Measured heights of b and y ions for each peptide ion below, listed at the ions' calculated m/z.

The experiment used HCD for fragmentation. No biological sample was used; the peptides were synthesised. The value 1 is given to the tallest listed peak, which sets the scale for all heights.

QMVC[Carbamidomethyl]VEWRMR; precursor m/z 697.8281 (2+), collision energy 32
175.119	1.000 y1
260.106	0.769 b2
306.159	0.180 y2
359.175	0.263 b3
568.279	0.345 y8^2+
633.799	0.183 y9^2+
648.340	0.628 y4
777.382	0.331 y5
1036.482	0.316 y7
1135.550	0.184 y8
1266.590	0.162 y9

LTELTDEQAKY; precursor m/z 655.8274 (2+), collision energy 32
182.081	0.215 y1
215.139	0.965 b2
310.176	0.713 y2
344.182	0.486 b3
381.213	0.343 y3
427.698	0.022 y7^2+
457.266	0.060 b4
509.272	0.258 y4
558.313	0.016 b5
638.314	0.375 y5
753.341	0.410 y6
802.383	0.017 b7
854.389	1.000 y7
930.441	0.015 b8
967.473	0.651 y8
1001.479	0.020 b9
1096.516	0.574 y9
1197.563	0.326 y10

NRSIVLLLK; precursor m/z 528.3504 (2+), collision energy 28
147.113	0.425 y1
260.197	0.388 y2
271.151	0.023 b2
285.672	0.009 b5^2+
342.214	0.109 b6^2+
373.281	0.110 y3
398.756	0.122 b7^2+
455.298	0.013 b8^2+
471.267	0.020 b4
471.329	0.007 y8^2+
486.365	0.047 y4
570.336	0.194 b5
585.433	0.018 y5
683.420	0.603 b6
785.549	0.045 y7
796.504	1.000 b7
909.588	0.547 b8

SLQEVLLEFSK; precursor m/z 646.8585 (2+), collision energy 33
147.113	0.133 y1
201.123	0.613 b2
234.145	0.328 y2
329.182	0.303 b3
368.716	0.018 y6^2+
381.213	0.598 y3
418.250	0.009 y7^2+
458.225	0.308 b4
510.256	0.632 y4
546.800	0.053 y9^2+
557.293	0.097 b5
623.340	0.832 y5
670.377	0.037 b6
736.424	1.000 y6
783.461	0.017 b7
835.492	0.688 y7
912.504	0.009 b8
964.535	0.876 y8
1092.594	0.495 y9

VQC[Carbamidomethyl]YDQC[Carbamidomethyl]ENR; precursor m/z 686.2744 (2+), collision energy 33
175.119	0.049 y1
228.134	0.479 b2
289.162	0.102 y2
388.165	0.140 b3
418.204	0.064 y3
492.696	0.014 y7^2+
572.711	0.083 y8^2+
578.235	0.161 y4
636.740	0.046 y9^2+
666.255	0.012 b5
706.294	0.243 y5
821.321	0.319 y6
984.384	0.359 y7
1144.415	1.000 y8
1272.473	0.014 y9

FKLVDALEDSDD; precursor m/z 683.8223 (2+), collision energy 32
134.045	0.451 y1
249.072	1.000 y2
276.171	0.392 b2
336.104	0.175 y3
389.255	0.271 b3
451.131	0.110 y4
488.323	0.323 b4
580.173	0.132 y5
603.350	0.262 b5
674.387	0.312 b6
693.257	0.081 y6
787.471	0.447 b7
916.514	0.234 b8
1031.541	0.285 b9
1118.573	0.111 b10

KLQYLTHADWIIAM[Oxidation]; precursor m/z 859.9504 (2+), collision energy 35
166.053	0.881 y1
237.090	0.614 y2
242.186	0.079 b2
350.174	0.116 y3
370.245	0.072 b3
442.753	0.087 b7^2+
478.272	0.112 b8^2+
533.308	0.050 b4
535.785	1.000 b9^2+
628.825	0.380 b10^2+
646.392	0.071 b5
685.367	0.113 b11^2+
741.909	0.025 b12^2+
747.440	0.052 b6
884.499	0.085 b7
955.536	0.096 b8
1070.563	0.198 b9
1256.642	0.091 b10
1369.726	0.064 b11

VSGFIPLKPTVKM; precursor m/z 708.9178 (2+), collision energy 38
150.058	0.056 y1
187.108	0.352 b2
244.129	0.452 b3
278.153	0.434 y2
377.222	0.255 y3
391.198	0.362 b4
457.281	0.117 y8^2+
478.269	0.049 y4
504.282	0.039 b5
513.823	0.013 y9^2+
575.322	1.000 y5
601.334	0.022 b6
659.384	0.013 y12^2+
703.417	0.222 y6
816.501	0.049 y7
913.554	0.771 y8
1026.638	0.080 y9
1230.728	0.019 y11
1317.760	0.017 y12

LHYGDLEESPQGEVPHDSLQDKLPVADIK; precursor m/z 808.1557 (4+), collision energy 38
147.113	0.379 y1
236.121	0.026 b4^2+
251.150	1.000 b2
260.197	0.637 y2
321.695	0.020 y6^2+
375.224	0.141 y3
414.214	0.369 b3
446.261	0.236 y4
471.235	0.051 b4
479.219	0.021 b8^2+
545.329	0.056 y5
559.305	0.023 y15^3+
586.262	0.325 b5
635.287	0.049 b17^3+
635.291	0.049 b11^2+
642.382	0.824 y6
699.346	0.382 b6
721.398	0.061 y13^2+
729.387	0.027 y20^3+
755.466	0.176 y7
758.397	0.029 y21^3+
789.928	0.098 y14^2+
801.411	0.035 y22^3+
828.389	0.375 b7
838.454	0.328 y15^2+
883.561	0.091 y8
957.431	0.222 b8
981.021	0.079 y18^2+
1044.463	0.226 b9
1093.576	0.038 y20^2+
1126.647	0.044 y10
1441.790	0.060 y13
1455.639	0.031 b13
1675.901	0.059 y15

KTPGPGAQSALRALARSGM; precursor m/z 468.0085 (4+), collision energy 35
150.058	0.093 y1
207.080	0.022 y2
230.150	0.064 b2
241.142	0.010 b5^2+
269.653	0.050 b6^2+
294.112	0.017 y3
305.171	0.046 b7^2+
327.203	0.007 b3
369.201	0.009 b8^2+
378.213	0.004 y11^3+
384.224	0.205 b4
431.240	0.059 y8^2+
450.213	0.022 y4
487.782	0.123 y9^2+
495.937	0.090 y15^3+
514.944	0.009 y16^3+
521.250	0.084 y5
523.300	0.231 y10^2+
538.298	0.167 b6
547.295	0.041 y17^3+
566.816	1.000 y11^2+
609.336	0.061 b7
630.846	0.491 y12^2+
634.334	0.031 y6
666.364	0.117 y13^2+
694.875	0.278 y14^2+
705.371	0.058 y7
737.394	0.007 b8
743.401	0.040 y15^2+
771.912	0.068 y16^2+

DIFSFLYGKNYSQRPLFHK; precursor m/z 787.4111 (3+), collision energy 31
147.113	0.223 y1
229.118	0.731 b2
284.172	0.177 y2
376.187	0.275 b3
431.240	0.063 y3
463.219	0.218 b4
588.320	0.044 y9^2+
610.287	0.072 b5
641.377	0.128 y5
645.341	0.101 y10^2+
709.389	0.105 y11^2+
723.371	0.094 b6
737.899	0.575 y12^2+
797.478	0.056 y6
819.431	1.000 y13^2+
875.973	0.638 y14^2+
886.435	0.103 b7
949.507	0.428 y15^2+
993.023	0.797 y16^2+
1012.569	0.080 y8
1039.031	0.080 b17^2+
1066.557	0.682 y17^2+
1107.560	0.091 b18^2+
1175.632	0.086 y9
1289.675	0.124 y10